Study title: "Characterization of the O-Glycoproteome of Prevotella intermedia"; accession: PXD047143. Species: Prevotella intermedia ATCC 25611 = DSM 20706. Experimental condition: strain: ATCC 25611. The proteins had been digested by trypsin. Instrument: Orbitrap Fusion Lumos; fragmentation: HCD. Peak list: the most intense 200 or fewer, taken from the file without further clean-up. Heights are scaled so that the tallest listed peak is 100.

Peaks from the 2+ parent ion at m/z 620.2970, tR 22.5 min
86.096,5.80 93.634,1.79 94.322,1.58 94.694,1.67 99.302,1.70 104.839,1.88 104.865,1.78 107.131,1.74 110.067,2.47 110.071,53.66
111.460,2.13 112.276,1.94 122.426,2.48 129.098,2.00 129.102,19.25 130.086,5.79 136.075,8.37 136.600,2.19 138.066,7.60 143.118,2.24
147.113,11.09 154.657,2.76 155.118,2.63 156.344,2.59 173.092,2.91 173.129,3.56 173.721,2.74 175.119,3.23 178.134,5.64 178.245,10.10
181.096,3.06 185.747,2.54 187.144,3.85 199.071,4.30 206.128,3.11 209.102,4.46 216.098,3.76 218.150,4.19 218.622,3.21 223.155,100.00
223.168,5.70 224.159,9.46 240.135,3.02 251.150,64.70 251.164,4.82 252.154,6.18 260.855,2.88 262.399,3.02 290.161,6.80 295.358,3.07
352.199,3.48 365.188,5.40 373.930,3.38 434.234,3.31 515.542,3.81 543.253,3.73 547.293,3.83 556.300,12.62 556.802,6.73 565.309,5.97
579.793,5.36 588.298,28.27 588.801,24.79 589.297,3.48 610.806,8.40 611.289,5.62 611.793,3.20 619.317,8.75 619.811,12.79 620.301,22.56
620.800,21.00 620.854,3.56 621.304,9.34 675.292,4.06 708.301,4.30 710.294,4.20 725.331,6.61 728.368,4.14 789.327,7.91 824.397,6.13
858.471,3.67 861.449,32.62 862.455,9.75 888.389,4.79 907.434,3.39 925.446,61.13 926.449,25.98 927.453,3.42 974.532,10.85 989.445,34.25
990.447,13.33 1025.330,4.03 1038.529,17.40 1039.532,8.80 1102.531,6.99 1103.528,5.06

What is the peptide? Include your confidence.
HITVNYM(ox)M(ox)AK [0.99]

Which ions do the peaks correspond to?
223.16 a2, 251.15 b2, 925.45 y8-CH4SO, 110.07 imm H, 989.45 y8, 588.30 p-CH4SO^2+, 926.45 y8-CH4SO 13C, 588.80 p-CH4SO^2+ 13C, 620.30 p^2+, 620.80 p^2+ 13C, 129.10 y1-H2O, 1038.53 y9-CH4SO, 990.45 y8 13C, 147.11 y1, 224.16 a2 13C, 621.30 p^2+ 13C2, 1039.53 y9-CH4SO 13C, 136.08 imm Y, 789.33 y6, 1102.53 y9, 725.33 y6-CH4SO, 252.15 b2 13C, 824.40 y7-CH4SO, 565.31 b5, 86.10 imm L/I, 130.09 y1-NH3, 611.29 p-H2O^2+, 365.19 y3, 1103.53 y9 13C, 888.39 y7, 218.15 y2, 728.37 b6, 675.29 y5, 547.29 b5-H2O, 543.25 y9-NH3^2+, 352.20 b3, 589.30 p-CH4SO^2+ 13C2, 927.45 y8-CH4SO 13C2, 611.79 p-H2O^2+ 13C

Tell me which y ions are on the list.
y1, y2, y3, y5, y6, y7, y8 and y9.